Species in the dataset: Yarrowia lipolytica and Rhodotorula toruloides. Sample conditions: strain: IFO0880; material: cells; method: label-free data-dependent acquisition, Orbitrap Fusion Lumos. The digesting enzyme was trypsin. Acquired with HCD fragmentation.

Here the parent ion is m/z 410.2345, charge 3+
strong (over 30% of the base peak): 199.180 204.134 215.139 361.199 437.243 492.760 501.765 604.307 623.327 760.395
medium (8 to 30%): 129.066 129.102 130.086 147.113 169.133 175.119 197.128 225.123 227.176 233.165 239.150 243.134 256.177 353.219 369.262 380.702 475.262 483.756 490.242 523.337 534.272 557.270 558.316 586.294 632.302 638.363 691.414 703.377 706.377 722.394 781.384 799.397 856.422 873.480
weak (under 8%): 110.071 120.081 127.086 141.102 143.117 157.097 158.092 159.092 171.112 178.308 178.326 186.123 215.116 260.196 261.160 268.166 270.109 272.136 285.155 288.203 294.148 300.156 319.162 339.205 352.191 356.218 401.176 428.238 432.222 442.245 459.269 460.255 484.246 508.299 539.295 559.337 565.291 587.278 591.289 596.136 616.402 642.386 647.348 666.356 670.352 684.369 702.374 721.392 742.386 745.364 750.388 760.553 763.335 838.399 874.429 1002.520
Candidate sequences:
1. LIELGVERDGK: confident
Modifications: none
Elemental formula: C53H93N15O18
Theoretical neutral mass: 1227.6823 Da
Precursor error: -0.5 ppm
Matched intensity: 54%
Bond coverage: 9 of 10
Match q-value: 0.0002
Precursor neutral mass: 1227.682 Da
Residues the ladder does not order: none
What each peak is: {"y1-H2O+": 129.102, "y1-NH3+": 130.086, "LG-CO internal": 143.117, "y1+": 147.113, "GV internal": 157.097, "LG internal": 171.112, "y2-H2O+": 186.123, "a2+": 199.180, "y2+": 204.134, "IE-CO internal": 215.139, "IE-H2O internal": 225.123, "b2+": 227.176, "IE internal": 243.134, "RD internal": 272.136, "ELG internal": 300.156, "y3+": 319.162, "y6++": 352.191, "b3+": 356.218, "y7++": 380.702, "ERD internal": 401.176, "y8-H2O++": 428.238, "y8++": 437.243, "GVER internal": 442.245, "y4+": 475.262, "y9-H2O++": 492.760, "y9++": 501.765, "y5-H2O+": 586.294, "y5-NH3+": 587.278, "y5+": 604.307, "y6+": 703.377, "y7-H2O+": 742.386, "y7+": 760.395, "y8+": 873.480, "y9+": 1002.520}
Probably mixed in: VRLPGDTEWR [z=3] - y1+ 175.119, b2+ 256.177, y2+ 361.199, b3+ 369.262, y3+ 490.242, b5+ 523.337, y4+ 591.289, b6+ 638.363, y6+ 763.335